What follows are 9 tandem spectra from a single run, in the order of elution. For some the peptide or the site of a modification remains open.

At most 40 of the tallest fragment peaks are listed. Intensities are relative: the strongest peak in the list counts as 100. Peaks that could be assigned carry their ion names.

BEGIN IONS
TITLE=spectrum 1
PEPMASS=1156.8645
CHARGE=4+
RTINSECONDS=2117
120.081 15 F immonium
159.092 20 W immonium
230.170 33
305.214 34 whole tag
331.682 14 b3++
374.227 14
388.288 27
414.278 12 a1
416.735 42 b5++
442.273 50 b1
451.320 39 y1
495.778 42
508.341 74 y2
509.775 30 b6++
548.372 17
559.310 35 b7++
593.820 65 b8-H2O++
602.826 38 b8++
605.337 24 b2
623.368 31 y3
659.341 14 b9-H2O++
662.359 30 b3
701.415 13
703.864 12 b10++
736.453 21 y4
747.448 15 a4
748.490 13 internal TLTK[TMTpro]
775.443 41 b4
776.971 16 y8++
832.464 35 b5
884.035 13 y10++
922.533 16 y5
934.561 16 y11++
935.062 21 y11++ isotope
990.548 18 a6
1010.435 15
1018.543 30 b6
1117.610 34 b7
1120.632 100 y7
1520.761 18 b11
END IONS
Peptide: [TMTpro]-HYGIGWVSMANAGPDTNGSQFFITLTK[TMTpro]PTWLDGK[TMTpro] selected as M+2
How sure: highly likely, 85%
Not ruled out: [TMTpro]-HYGIGWVSMANAGPDTN[Deamidated]GSQFFITLTK[TMTpro]PTWLDGK[TMTpro] selected as M+1 - less likely, 15%
Either deamidation, or the instrument picked a heavier isotope.
Intensity explained: 86%; Organism: Mus musculus

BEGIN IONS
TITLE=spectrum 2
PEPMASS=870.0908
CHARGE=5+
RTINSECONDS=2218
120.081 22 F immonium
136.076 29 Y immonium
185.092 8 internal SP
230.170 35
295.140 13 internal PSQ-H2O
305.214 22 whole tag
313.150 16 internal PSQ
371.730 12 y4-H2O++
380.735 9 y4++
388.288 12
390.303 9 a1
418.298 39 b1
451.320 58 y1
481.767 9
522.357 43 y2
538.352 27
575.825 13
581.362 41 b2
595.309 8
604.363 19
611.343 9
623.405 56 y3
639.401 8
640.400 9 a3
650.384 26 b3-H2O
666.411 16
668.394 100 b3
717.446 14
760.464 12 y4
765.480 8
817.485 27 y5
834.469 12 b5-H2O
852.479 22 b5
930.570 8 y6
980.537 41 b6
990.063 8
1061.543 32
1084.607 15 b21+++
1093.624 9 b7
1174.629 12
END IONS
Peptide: [TMTpro]-LYSPSQIGAFVLMK[TMTpro]MK[TMTpro]ETAENYLGHTAK[TMTpro] selected as M+2
How sure: highly likely, 85%
Intensity explained: 74%; Organism: Mus musculus

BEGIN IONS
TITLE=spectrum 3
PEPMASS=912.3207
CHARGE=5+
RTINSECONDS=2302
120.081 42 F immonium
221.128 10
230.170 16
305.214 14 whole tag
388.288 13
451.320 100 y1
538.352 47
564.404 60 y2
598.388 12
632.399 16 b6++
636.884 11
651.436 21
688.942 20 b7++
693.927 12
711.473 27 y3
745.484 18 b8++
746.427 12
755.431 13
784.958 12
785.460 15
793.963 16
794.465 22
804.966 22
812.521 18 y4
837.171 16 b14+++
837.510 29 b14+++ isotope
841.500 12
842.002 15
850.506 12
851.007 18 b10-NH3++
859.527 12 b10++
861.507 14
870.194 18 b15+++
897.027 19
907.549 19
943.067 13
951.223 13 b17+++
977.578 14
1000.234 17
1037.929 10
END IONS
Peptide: [TMTpro]-VADK[TMTpro]IQLINNMLDK[TMTpro]VNEMIIGGGM[Oxidation]AFTFLK[TMTpro] selected as M+1
How sure: about even, 40%
Not ruled out: [TMTpro]-VADK[TMTpro]IQLINNMLDK[TMTpro]VNEM[Oxidation]IIGGGMAFTFLK[TMTpro] selected as M+1 - less likely, 25%; [TMTpro]-VADK[TMTpro]IQLINNM[Oxidation]LDK[TMTpro]VNEMIIGGGMAFTFLK[TMTpro] selected as M+1 - less likely, 25%
Localization is not certain.
Organism: Mus musculus

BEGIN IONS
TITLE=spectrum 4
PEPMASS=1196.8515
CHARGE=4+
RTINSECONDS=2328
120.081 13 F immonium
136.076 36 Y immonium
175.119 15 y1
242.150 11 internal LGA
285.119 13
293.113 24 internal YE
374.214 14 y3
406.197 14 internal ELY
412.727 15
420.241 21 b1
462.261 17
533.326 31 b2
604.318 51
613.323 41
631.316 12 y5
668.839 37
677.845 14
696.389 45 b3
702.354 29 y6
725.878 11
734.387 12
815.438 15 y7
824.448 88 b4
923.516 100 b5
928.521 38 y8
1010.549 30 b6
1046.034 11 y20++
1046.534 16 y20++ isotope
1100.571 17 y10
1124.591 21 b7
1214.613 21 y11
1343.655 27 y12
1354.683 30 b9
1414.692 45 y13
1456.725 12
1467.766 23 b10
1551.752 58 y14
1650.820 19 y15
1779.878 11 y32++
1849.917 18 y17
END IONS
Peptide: [TMTpro]-DLYQVSNTELYEIFTC[Carbamidomethyl]LGELGAIAQVHAENGDIIAQEQAR selected as M+1
How sure: almost certain, 99%
Intensity explained: 79%; Organism: Mus musculus

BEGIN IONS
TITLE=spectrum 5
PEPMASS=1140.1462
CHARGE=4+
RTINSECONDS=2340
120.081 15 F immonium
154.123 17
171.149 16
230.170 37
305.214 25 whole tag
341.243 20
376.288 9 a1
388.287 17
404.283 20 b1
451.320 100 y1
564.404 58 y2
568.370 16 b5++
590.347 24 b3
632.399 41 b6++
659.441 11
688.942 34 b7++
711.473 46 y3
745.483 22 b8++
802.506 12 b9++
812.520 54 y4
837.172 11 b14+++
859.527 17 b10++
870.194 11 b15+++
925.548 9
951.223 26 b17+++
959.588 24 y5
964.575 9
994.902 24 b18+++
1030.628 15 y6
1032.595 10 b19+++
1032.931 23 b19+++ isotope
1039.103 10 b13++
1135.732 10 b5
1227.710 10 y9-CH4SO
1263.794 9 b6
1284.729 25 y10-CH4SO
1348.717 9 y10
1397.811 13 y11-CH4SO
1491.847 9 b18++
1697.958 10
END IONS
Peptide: [TMTpro]-VADK[TMTpro]IQLINNMLDK[TMTpro]VNEMIIGGGM[Oxidation]AFTFLK[TMTpro] selected as M+1
How sure: more likely than not, 70%
Not ruled out: [TMTpro]-VADK[TMTpro]IQLINNMLDK[TMTpro]VN[Deamidated]EMIIGGGM[Oxidation]AFTFLK[TMTpro] - less likely, 25%
Either deamidation, or the instrument picked a heavier isotope.
Organism: Mus musculus

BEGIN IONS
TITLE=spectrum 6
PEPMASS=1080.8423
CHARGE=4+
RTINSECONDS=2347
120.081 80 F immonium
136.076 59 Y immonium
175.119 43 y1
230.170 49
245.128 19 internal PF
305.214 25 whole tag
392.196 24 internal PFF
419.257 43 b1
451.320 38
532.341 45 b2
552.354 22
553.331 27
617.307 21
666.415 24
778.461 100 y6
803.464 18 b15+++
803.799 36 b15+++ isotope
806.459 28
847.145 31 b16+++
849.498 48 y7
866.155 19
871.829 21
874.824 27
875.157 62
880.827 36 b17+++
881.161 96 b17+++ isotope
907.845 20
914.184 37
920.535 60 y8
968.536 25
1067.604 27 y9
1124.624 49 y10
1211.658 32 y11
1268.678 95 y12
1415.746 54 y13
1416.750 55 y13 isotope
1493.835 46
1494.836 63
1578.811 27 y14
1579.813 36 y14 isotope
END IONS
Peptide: [TMTpro]-NLPFSVENK[TMTpro]WRLLAMMTVYFGSGFAAPFFIVR selected as M+3
How sure: highly likely, 85%
Intensity explained: 68%; Organism: Mus musculus

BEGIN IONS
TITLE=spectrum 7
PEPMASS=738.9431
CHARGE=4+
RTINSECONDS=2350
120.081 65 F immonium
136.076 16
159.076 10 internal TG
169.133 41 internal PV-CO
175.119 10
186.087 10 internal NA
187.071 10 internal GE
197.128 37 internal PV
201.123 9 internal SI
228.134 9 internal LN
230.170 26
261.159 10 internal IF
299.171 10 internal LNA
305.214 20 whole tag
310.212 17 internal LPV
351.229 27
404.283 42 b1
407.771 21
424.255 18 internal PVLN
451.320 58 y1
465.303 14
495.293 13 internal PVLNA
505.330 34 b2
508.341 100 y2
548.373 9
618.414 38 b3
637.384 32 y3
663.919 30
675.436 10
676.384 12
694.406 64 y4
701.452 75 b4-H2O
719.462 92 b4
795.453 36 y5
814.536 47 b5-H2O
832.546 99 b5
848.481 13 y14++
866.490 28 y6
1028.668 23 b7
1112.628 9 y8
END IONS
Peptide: [TMTpro]-VTLTLPVLNAAQSIIFVATGEGK[TMTpro] selected as M+2
How sure: almost certain, 98%
Intensity explained: 86%; Organism: Mus musculus

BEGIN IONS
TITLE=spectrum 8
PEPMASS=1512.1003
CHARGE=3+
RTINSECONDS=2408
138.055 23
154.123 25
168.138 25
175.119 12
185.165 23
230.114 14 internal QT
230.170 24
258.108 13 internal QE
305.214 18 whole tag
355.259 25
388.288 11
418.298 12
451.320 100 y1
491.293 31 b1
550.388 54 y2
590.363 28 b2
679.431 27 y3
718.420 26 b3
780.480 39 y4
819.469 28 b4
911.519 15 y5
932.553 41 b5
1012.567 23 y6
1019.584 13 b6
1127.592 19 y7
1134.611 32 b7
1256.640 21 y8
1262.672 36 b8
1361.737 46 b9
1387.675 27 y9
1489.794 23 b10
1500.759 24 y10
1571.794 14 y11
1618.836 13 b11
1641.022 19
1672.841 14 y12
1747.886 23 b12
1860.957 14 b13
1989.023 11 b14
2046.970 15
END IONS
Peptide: [TMTpro]-WVQTLSDQVQEELQSSQVTQELTALMEDTMTEVK[TMTpro] selected as M+1
How sure: almost certain, 98%
Intensity explained: 79%; Organism: Mus musculus

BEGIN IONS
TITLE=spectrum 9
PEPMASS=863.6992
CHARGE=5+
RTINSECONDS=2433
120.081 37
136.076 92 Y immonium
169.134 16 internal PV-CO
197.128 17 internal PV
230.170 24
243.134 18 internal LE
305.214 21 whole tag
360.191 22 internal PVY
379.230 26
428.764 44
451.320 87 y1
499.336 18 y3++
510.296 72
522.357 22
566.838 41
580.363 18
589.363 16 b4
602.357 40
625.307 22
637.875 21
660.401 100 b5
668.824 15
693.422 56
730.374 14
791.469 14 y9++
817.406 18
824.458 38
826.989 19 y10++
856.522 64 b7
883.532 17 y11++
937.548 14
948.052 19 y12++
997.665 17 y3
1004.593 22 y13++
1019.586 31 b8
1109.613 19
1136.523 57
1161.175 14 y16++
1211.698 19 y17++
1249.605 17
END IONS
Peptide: [TMTpro]-VGAGAPVYLAAVLEYLTAEILELAGNAARDNK[TMTpro]K[TMTpro] selected as M+1
How sure: highly likely, 90%
Intensity explained: 51%

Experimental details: The biological source of the sample is Mus musculus. The study asks how the cardiomyopathy-causing Actn2 p.Met228Thr missense variant affects the developing heart, using homozygous mouse embryos, which die before birth. Ventricles from wild-type and homozygous E15.5 embryos (6 per group) were compared by TMT-labelled quantitative proteomics, multiplexed in a single run. Experimental condition: strain: C57BL/6J; material: embryonic heart ventricle; time: embryonic day 15.5; multiplexed genotypes: wild type and homozygous Actn2 p.Met228Thr (6 each). Peptides were generated by digestion with trypsin. Source instrument: Q Exactive HF.